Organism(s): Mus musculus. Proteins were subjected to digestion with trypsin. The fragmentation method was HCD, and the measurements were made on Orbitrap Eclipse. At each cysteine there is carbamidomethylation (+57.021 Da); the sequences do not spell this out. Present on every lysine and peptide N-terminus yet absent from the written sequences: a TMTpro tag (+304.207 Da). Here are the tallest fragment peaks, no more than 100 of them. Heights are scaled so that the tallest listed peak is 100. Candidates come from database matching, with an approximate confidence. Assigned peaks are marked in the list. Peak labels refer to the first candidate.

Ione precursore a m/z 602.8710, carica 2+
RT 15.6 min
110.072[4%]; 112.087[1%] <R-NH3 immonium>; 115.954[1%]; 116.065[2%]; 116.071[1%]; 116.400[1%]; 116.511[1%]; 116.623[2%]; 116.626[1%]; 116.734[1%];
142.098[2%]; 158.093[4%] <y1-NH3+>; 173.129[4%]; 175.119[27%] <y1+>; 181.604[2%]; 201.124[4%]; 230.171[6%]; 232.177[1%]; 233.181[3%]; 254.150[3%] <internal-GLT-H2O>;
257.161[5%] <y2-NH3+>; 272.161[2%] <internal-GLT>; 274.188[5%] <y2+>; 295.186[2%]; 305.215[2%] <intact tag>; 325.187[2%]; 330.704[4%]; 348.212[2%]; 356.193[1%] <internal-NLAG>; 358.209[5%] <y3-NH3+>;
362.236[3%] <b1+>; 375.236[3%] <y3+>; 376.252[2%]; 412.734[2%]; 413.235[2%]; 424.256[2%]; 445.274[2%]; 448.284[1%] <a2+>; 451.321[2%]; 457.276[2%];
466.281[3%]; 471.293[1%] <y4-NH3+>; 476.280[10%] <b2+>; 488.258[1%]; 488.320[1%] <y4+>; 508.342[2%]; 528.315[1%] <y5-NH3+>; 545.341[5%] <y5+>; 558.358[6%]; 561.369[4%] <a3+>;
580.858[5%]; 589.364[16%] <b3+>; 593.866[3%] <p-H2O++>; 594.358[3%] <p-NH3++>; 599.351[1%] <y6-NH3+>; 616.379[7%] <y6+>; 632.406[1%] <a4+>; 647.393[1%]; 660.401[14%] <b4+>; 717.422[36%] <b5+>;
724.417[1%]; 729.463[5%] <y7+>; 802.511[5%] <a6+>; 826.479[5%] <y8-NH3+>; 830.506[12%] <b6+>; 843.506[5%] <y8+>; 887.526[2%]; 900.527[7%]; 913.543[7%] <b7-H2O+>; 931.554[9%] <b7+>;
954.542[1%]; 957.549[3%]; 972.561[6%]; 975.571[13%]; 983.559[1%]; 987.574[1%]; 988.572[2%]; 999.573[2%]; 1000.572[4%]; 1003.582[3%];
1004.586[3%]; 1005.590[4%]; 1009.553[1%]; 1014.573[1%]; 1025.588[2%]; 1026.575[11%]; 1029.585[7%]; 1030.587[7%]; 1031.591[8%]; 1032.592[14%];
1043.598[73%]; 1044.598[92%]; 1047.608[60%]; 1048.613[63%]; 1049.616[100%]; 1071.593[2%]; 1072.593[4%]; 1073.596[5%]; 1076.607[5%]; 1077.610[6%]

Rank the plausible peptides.
#1 GNLAGLTVR (99%)

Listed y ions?
y1, y2, y3, y4, y5, y6, y7 and y8.

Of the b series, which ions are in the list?
b1, b2, b3, b4, b5, b6 and b7.

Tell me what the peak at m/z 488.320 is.
For m/z 488.320, the assignment is y4+: the last 4 residues (LTVR), charge 1+.

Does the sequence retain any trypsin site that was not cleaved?
It has none.